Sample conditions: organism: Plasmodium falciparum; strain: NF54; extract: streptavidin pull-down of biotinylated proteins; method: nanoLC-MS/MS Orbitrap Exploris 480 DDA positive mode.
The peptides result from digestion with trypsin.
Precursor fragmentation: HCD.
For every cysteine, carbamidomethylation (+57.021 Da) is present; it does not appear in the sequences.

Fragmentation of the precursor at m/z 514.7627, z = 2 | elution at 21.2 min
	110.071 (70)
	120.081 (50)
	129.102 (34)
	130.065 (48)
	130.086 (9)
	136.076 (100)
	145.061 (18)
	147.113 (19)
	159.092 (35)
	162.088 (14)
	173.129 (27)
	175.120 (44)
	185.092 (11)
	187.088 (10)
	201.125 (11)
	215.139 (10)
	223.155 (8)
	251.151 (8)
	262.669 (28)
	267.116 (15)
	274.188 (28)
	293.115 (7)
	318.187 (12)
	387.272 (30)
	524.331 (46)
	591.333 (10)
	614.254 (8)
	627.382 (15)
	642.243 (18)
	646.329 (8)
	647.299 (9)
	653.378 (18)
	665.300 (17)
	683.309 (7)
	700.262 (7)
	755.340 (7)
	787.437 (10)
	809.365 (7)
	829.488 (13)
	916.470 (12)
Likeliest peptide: (-17.03)-QTYEHIVR, 99%
Order not shown by the fragments: Q1-Y3
Explained peaks: 175.120 y1, 274.188 y2, 387.272 y3, 524.331 y4, 262.669 y4^2, 653.378 y5, 755.340 b6, 318.187 y5-18^2, 185.092 a2, 223.155 internal HI-28, 251.151 internal HI, 293.115 internal YE, 110.071 imm. H, 136.076 imm. Y